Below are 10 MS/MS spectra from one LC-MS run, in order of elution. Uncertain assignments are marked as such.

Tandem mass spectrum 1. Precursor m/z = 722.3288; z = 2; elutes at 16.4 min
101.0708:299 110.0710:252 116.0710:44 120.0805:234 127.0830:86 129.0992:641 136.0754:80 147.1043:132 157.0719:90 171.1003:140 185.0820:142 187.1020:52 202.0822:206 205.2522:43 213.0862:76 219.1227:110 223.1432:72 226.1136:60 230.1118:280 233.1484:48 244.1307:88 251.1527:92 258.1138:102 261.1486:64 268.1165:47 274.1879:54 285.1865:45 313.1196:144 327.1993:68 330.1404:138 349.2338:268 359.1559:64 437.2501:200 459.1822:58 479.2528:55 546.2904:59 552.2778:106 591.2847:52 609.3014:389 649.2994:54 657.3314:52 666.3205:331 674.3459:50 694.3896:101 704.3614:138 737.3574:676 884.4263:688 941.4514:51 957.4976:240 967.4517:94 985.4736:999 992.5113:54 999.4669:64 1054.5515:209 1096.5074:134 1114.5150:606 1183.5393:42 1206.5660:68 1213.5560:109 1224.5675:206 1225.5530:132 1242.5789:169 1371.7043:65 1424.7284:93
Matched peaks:
mz,ion
274.1879,y2 +VR
437.2501,y3 +Y
552.2778,y4 +D
666.3205,y5 +N
737.3574,y6 +A
884.4263,y7 +F
985.4736,y8 +T
1114.5150,y9 +E
1242.5789,y10 +Q
202.0822,b2 +SN
330.1404,b3 +Q
459.1822,b4 +E
649.2994,y5-NH3
1096.5074,y9-H2O
1224.5675,y10-H2O
1225.5530,y10-NH3
359.1559,internal QET
101.0708,Q immonium
120.0805,F immonium
136.0754,Y immonium
Proposed peptides:
- SNQETFANDYVR: confident
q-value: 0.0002; Observed mass: 1442.643 Da

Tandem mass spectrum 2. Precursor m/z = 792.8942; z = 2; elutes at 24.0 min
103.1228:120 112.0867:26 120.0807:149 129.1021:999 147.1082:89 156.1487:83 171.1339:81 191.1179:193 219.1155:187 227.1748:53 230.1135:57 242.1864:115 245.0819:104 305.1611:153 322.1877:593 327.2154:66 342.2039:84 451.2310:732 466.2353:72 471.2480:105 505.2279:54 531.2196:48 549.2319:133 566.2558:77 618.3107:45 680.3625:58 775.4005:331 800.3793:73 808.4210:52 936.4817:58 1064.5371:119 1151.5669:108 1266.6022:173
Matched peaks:
mz,ion
466.2353,y4
680.3625,y6 +TI
808.4210,y7 +Q
936.4817,y8 +Q
1064.5371,y10 +GA
1151.5669,y11 +S
1266.6022,y12 +D
219.1155,b2 +AF
129.1021,y1-H2O
191.1179,a2
120.0807,F immonium
Proposed peptides:
- AFVDSGAQQTIMSTK isolated at M+1: confident
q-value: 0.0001; Observed mass: 1583.774 Da (M+1 peak)

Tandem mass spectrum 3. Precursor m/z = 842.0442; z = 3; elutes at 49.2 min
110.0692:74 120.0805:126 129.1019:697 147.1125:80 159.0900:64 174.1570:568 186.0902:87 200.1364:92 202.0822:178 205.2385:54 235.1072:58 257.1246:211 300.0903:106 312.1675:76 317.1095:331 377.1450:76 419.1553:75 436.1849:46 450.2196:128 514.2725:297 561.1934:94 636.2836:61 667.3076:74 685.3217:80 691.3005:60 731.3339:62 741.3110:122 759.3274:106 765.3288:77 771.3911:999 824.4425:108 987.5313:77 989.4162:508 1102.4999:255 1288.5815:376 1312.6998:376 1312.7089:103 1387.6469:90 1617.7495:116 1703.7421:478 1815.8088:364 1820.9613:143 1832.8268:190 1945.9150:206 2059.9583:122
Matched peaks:
mz,ion
147.1125,y1 +K
450.2196,y4 +SSE
636.2836,y6 +AD
765.3288,y7 +E
989.4162,y9 +HS
1102.4999,y10 +L
1288.5815,y11 +W
1387.6469,y12 +V
1617.7495,y14 +TE
1832.8268,y16 +QS
1945.9150,y17 +L
2059.9583,y18 +N
202.0822,b2 +SN
317.1095,b3 +D
691.3005,b6 +FNL
129.1019,y1-H2O
685.3217,y12-H2O^2
1815.8088,y16-NH3
561.1934,b5-NH3
377.1450,internal NDF
110.0692,H immonium
120.0805,F immonium
159.0900,W immonium
Proposed peptides:
- SNDFNLQSTEVWLHSEADSSEK isolated at M+1: fairly confident
- SNDFN[+0.9840]LQSTEVWLHSEADSSEK: doubtful
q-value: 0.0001; Observed mass: 2523.111 Da (M+1 peak)

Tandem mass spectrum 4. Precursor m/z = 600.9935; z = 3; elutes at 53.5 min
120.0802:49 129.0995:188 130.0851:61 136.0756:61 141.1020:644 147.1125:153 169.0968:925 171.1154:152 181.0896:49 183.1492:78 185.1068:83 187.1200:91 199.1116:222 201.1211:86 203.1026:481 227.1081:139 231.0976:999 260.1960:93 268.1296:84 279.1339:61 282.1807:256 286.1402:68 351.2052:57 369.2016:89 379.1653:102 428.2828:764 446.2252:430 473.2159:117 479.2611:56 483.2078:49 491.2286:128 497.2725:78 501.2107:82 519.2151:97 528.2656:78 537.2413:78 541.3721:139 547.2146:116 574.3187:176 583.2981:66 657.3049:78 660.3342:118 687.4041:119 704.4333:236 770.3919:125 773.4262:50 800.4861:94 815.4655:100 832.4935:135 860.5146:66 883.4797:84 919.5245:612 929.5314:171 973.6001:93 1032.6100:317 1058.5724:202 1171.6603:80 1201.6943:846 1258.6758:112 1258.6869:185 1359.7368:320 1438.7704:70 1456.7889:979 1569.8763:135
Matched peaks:
mz,ion
147.1125,y1 +K
446.2252,y4 +PSD
574.3187,y5 +K
687.4041,y6 +L
800.4861,y7 +L
929.5314,y8 +E
1058.5724,y9 +E
1171.6603,y10 +L
1258.6869,y11 +S
1359.7368,y12 +T
1456.7889,y13 +P
1569.8763,y14 +I
231.0976,b2 +TE
130.0851,y1-NH3
1438.7704,y13-H2O
203.1026,a2
268.1296,internal PTS-H2O
286.1402,internal PTS
528.2656,internal PTSLE
657.3049,internal PTSLEE
Proposed peptides:
- TEIPTSLEELLKPSDK isolated at M+1: confident
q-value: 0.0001; Observed mass: 1799.959 Da (M+1 peak)

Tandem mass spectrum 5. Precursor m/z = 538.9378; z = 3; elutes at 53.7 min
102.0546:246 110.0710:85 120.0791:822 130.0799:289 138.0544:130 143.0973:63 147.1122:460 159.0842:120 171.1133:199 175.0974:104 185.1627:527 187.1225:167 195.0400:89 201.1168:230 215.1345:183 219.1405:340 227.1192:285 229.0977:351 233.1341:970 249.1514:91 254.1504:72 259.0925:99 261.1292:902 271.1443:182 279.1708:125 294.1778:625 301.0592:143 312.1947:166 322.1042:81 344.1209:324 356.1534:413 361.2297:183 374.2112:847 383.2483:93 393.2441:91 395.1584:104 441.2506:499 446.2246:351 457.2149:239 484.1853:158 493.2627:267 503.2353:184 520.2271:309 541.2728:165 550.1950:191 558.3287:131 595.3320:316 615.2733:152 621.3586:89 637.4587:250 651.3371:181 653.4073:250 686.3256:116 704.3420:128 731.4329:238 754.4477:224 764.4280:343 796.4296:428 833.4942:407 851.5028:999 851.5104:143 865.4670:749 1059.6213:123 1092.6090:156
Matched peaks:
mz,ion
147.1122,y1 +K
294.1778,y2 +F
441.2506,y3 +F
653.4073,y5 +LV
754.4477,y6 +T
851.5028,y7 +P
229.0977,b2 +NN
344.1209,b3 +D
615.2733,b6 +ISA
833.4942,y7-H2O
1092.6090,y10-CH4SO
312.1947,internal PTL
558.3287,internal PTLVF
120.0791,F immonium
Proposed peptides:
- NNDISAM[+15.9949]PTLVFFK isolated at M+2: fairly confident
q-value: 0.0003; Observed mass: 1613.792 Da (M+2 peak)

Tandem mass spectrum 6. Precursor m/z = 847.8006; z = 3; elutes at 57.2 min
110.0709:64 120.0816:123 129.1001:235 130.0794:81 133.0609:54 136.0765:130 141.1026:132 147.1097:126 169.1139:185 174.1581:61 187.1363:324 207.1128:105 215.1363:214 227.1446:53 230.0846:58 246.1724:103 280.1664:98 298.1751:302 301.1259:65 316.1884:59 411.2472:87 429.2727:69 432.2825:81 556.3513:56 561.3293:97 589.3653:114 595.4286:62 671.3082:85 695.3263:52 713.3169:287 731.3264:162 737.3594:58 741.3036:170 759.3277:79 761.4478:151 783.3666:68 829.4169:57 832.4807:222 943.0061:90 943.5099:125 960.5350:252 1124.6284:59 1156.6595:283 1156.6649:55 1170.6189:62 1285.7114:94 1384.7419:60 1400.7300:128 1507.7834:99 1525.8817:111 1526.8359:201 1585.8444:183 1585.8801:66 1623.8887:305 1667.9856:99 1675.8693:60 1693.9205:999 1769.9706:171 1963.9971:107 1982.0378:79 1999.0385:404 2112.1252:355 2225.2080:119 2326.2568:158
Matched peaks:
mz,ion
432.2825,y4
561.3293,y5 +E
761.4478,y7 +SI
832.4807,y8 +A
960.5350,y9 +Q
1156.6595,y11 +PV
1285.7114,y12 +E
1400.7300,y13 +D
1585.8444,y15 +GK
1769.9706,y17 +AL
943.0061,y18^2 +D
1999.0385,y19 +N
2112.1252,y20 +L
2225.2080,y21 +L
2326.2568,y22 +T
316.1884,b3 +LTT
429.2727,b4 +L
1384.7419,b13
943.5099,y9-NH3
298.1751,b3-H2O
Proposed peptides:
- LTTLLNDALGKDEPVQASIESVVK isolated at M+1: confident
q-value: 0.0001; Observed mass: 2540.380 Da (M+1 peak)

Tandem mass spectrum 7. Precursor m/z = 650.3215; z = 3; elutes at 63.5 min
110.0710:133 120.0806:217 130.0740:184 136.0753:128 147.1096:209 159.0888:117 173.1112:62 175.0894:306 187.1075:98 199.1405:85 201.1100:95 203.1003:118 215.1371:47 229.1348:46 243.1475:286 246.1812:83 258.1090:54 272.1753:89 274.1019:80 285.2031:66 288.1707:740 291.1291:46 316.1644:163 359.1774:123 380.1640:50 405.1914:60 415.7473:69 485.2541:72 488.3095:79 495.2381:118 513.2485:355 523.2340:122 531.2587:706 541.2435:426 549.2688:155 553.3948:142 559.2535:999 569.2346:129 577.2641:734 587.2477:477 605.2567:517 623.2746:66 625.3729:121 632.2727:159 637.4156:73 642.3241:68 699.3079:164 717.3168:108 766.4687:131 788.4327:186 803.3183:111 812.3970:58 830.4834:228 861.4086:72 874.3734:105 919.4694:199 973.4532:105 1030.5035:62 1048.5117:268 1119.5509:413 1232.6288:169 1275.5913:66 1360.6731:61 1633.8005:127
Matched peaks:
mz,ion
246.1812,y2 +VK
488.3095,y4 +EL
625.3729,y5 +H
788.4327,y6 +Y
919.4694,y7 +M
1048.5117,y8 +E
1119.5509,y9 +A
1232.6288,y10 +L
1360.6731,y11 +Q
1633.8005,y14 +SGE
316.1644,b2 +W[+15.9949]L
717.3168,b6
1030.5035,b9 +LAE
699.3079,b6-H2O
812.3970,b7-H2O
175.0894,a1
288.1707,a2
274.1019,internal SGE
110.0710,H immonium
136.0753,Y immonium
159.0888,W immonium
Proposed peptides:
- W[+15.9949]LSGEQLAEMYHELVK: leaning
Observed mass: 1947.943 Da

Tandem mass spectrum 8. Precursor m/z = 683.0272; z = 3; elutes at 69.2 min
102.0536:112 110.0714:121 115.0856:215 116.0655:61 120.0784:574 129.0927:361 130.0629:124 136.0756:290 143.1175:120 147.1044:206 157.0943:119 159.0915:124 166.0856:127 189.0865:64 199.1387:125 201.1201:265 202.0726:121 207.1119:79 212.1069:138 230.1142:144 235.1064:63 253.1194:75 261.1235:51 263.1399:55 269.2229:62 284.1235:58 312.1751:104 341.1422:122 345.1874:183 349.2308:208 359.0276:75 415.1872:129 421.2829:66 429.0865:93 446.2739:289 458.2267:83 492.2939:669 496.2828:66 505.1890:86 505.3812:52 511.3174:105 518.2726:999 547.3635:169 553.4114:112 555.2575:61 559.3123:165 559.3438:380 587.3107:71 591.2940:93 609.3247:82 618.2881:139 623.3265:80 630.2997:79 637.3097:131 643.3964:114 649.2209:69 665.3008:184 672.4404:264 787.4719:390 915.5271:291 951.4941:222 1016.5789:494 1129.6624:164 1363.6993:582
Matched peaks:
mz,ion
446.2739,y4
672.4404,y6 +LI
787.4719,y7 +D
915.5271,y8 +Q
1016.5789,y9 +T
1129.6624,y10 +L
505.1890,b5
261.1235,a3
Proposed peptides:
- NSSTDIQTALTQDLITAVR: fairly confident
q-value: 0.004; Observed mass: 2046.060 Da

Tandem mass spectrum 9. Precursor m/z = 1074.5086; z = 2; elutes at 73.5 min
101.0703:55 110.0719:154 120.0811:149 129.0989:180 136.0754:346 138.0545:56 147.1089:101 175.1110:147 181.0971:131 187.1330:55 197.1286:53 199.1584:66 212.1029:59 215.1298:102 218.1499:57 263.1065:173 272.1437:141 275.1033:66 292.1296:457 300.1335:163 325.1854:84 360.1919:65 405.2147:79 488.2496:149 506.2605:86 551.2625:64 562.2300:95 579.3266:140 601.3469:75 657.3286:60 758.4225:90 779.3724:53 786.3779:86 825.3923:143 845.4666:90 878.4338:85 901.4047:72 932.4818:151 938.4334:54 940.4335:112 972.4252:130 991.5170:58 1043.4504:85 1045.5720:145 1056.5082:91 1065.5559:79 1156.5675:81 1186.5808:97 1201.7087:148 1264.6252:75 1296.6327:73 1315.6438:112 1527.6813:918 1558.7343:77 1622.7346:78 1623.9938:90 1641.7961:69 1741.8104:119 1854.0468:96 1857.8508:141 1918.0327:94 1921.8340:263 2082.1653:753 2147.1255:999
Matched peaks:
mz,ion
579.3266,y4
825.3923,y6 +MD
1527.6813,y12
1741.8104,y14 +TL
292.1296,b2 +YQ
405.2147,b3 +I
506.2605,b4 +T
275.1033,b2-NH3
488.2496,b4-H2O
101.0703,Q immonium
120.0811,F immonium
136.0754,Y immonium
Proposed peptides:
- YQITLPDEFVDMDQYIR isolated at M+2: fairly confident
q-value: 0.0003; Observed mass: 2147.003 Da (M+2 peak)

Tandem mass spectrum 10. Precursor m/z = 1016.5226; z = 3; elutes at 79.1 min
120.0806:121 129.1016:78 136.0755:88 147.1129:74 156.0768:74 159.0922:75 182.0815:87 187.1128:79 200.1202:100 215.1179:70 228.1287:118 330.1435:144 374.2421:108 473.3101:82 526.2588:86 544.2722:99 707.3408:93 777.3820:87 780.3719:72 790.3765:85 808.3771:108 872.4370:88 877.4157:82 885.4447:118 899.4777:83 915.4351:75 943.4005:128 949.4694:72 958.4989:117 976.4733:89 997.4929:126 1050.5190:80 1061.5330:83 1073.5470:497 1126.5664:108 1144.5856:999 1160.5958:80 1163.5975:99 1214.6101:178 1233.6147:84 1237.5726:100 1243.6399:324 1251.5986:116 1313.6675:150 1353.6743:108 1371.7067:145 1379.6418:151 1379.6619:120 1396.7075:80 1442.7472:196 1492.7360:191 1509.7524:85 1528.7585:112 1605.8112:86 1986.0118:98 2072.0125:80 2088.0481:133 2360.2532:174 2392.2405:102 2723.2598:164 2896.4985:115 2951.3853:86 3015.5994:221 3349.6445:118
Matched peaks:
mz,ion
147.1129,y1 +K
374.2421,y3 +NI
473.3101,y4 +V
1073.5470,y9
1144.5856,y10 +A
1243.6399,y11 +V
1371.7067,y12 +Q
1442.7472,y13 +A
330.1435,b4
544.2722,b6 +LT
707.3408,b7 +Y
808.3771,b8 +T
1251.5986,b12
1379.6418,b13 +Q
1492.7360,b14 +L
1605.8112,b15 +L
129.1016,y1-H2O
1126.5664,y10-H2O
1353.6743,y12-H2O
526.2588,b6-H2O
790.3765,b8-H2O
877.4157,b9-H2O
2072.0125,b20-H2O
136.0755,Y immonium
Proposed peptides:
- GSNALTYTSDQLQLLAQVAN[+0.9840]DELQVNIK: leaning
- GSNALTYTSDQLQLLAQVANDELQ[+0.9840]VNIK: doubtful
Observed mass: 3046.546 Da

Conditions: The digestion used trypsin.